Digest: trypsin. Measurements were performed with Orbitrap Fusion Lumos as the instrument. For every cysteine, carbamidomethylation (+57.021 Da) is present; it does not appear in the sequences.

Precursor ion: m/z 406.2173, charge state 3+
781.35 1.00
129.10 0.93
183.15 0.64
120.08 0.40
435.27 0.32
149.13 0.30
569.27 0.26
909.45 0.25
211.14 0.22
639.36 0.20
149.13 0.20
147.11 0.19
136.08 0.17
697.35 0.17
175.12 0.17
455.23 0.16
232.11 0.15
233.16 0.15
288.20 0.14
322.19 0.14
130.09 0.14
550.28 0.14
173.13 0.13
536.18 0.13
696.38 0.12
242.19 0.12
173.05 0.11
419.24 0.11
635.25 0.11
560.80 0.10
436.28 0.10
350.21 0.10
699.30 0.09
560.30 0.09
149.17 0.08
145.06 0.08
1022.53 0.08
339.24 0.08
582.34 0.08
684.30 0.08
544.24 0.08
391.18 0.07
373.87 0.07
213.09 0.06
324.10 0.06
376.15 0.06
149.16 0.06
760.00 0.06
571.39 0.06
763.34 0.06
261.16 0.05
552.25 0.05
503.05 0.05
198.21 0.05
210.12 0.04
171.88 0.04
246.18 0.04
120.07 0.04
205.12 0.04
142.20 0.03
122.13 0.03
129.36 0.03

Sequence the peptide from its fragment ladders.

The neutral mass is 1215.630 Da for the 3+ precursor at m/z 406.2173.

We read the y series from the C-terminus, starting from water plus a proton (19.018):
y1 147.11: +128.09 = K
y2 246.18: +99.07 = V
y4 569.27: +323.09 = a gap that could be C(+57.02) + Y
y5 684.30: +115.03 = D
y6 781.35: +97.05 = P
y7 909.45: +128.10 = K
y8 1022.53: +113.08 = L/I
From the final y ion to the whole peptide (MH+): 194.11 = maybe P + P

Putting the steps together: [194.11]LKPD[323.09]VK. This is not a full sequence. Read L as L or I.

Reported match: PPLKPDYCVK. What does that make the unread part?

- PP: calculated 194.106, observed 194.11
- YC[Carbamidomethyl]: calculated 323.094, observed 323.09
Calculated mass 1215.632 Da; observed 1215.630 Da.

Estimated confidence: confident, 99%
Fragment assignments: 129.10 (y1-H2O), 130.09 (y1-NH3), 136.08 (immonium Y), 147.11 (y1), 246.18 (y2), 339.24 (int. PLK), 373.87 (y9+++), 376.15 (int. PDY), 391.18 (y6++), 455.23 (y7++), 536.18 (int. PDYC), 552.25 (y4-NH3), 560.30 (y9++), 560.80 (y9++ isotope), 569.27 (y4), 635.25 (int. PDYCV), 684.30 (y5), 763.34 (y6-H2O), 781.35 (y6), 909.45 (y7), 1022.53 (y8)